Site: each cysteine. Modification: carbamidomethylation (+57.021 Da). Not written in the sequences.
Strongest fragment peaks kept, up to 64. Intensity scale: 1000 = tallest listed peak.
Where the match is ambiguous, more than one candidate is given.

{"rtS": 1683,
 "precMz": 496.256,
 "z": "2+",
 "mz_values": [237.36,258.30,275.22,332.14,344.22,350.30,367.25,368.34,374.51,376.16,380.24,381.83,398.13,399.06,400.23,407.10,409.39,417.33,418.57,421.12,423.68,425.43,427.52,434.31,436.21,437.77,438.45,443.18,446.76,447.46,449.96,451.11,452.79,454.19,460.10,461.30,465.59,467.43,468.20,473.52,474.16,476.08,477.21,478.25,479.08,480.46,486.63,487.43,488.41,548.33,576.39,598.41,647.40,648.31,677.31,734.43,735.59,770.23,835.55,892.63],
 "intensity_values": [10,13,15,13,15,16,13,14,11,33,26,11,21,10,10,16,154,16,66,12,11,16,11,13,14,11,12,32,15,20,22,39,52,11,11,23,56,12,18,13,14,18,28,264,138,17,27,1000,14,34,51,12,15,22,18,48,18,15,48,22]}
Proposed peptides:
1) VGTGTEATAGK, probability 0.99
Chemical formula: C40H70N12O17; Protein match: Peptidyl-prolyl cis-trans isomerase (MXAN_6849, Q1CXA7); Location: 10-20; Species: Myxococcus xanthus
Interpreted peaks:
376.16  y4
409.39  y9-H2O++
418.57  y9++
487.43  parent-H2O++
576.39  y6
734.43  y8
735.59  y8 isotope
835.55  y9
892.63  y10

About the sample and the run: The material is from Myxococcus xanthus DK 1622. Protein cleavage by trypsin. Spectra were recorded on LTQ Orbitrap Velos using CID fragmentation. MS2 resolution: low (0.5 m/z tolerance).